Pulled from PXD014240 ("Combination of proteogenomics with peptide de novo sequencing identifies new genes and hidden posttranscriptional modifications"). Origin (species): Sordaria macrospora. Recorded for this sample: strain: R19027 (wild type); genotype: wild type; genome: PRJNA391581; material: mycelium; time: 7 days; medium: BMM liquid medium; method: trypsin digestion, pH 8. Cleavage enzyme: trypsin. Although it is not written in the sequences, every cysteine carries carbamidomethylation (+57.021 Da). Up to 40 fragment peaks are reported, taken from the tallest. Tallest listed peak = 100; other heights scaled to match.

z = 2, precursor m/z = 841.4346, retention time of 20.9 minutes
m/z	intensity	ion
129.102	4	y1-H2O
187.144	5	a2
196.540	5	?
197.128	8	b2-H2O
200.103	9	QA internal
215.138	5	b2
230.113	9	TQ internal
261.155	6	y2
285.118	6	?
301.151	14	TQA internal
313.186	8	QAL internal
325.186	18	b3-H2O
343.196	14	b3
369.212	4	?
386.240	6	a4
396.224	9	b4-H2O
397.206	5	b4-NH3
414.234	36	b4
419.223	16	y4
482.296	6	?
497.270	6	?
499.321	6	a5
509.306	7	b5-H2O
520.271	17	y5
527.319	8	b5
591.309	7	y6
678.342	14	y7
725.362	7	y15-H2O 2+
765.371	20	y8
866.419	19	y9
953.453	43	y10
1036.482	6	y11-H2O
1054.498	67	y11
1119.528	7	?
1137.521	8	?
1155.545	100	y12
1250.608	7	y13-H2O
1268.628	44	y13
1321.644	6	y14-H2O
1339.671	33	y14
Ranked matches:
#1 LTQALTTSTSSATGTNK (prob. 0.99)
Chemical formula: C68H120N20O29; Calculated mass: 1680.8530 Da; Precursor error: +1.0 ppm; Explained intensity: 93%; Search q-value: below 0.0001; Protein match: Peptidyl-prolyl cis-trans isomerase-like 2 (SMACR_02245, A0A8S8ZBF5); Taxon: Sordaria macrospora; Observed mass: 1680.855 Da